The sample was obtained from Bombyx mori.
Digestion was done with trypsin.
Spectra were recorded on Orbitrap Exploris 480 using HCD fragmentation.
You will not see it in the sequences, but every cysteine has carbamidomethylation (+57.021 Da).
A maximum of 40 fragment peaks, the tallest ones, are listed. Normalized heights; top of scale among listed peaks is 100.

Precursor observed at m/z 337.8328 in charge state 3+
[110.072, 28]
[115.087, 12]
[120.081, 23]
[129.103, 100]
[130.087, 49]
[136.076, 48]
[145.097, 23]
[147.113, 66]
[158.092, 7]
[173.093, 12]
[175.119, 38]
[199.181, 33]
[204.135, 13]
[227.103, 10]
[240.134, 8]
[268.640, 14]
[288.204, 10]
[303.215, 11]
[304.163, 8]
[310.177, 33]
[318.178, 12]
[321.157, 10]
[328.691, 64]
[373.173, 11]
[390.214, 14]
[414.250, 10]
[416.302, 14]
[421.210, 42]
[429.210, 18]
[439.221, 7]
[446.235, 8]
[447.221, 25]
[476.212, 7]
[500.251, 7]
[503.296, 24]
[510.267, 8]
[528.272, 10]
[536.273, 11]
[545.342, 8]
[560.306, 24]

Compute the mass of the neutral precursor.
1010.477 Da, which is the difference m/z − 1.00728 multiplied by 3.

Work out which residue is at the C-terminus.
Lysine, symbol K.

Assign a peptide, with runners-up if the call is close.
MKESPEYK
Confidence in the match: firm

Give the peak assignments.
147.113: y(1), 310.177: y(2), 439.221: y(3), 536.273: y(4), 268.640: y(4)²⁺, 129.103: y(1)-H2O, 130.087: y(1)-NH3, 421.210: y(3)-H2O, 136.076: imm Y

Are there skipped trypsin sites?
Cleavage was missed after K2, for a total of 1.

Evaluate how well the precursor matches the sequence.
The error is +2.3 ppm relative to the theoretical m/z of 337.8320.

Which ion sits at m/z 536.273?
The peak at m/z 536.273 is assigned to y(4), which represents the last 4 residues (PEYK), charge 1+.